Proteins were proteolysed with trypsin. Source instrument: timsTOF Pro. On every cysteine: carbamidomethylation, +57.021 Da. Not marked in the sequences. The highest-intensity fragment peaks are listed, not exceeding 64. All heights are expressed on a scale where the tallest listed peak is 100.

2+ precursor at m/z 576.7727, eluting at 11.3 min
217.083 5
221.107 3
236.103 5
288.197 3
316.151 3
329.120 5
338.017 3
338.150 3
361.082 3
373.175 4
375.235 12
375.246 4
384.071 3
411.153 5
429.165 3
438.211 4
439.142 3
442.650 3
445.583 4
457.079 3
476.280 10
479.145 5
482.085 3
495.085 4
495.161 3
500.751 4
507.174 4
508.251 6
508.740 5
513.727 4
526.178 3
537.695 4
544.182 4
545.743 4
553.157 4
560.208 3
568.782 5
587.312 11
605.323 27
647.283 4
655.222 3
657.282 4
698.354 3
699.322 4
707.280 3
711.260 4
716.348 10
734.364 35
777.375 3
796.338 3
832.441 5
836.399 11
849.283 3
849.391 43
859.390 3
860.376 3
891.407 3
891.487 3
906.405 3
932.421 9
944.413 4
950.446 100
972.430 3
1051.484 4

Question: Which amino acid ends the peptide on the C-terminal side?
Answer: R, arginine.

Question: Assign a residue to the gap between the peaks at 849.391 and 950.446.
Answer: The two peaks differ by 101.055; this matches threonine (T), residue mass 101.048.

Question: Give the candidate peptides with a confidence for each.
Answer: TTTDEETSIR
Confidence: firm

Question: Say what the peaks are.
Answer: y3 at 375.235 | y4 at 476.280 | y5 at 605.323 | y6 at 734.364 | y7 at 849.391 | y8 at 950.446 | y9 at 1051.484 | y5-18 at 587.312 | y6-18 at 716.348 | y8-18 at 932.421

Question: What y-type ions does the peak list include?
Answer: y3, y4, y5, y6, y7, y8 and y9.

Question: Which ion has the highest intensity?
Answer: Ion: y8. m/z: 950.446. Corresponds to the last 8 residues (TDEETSIR), charge 1+.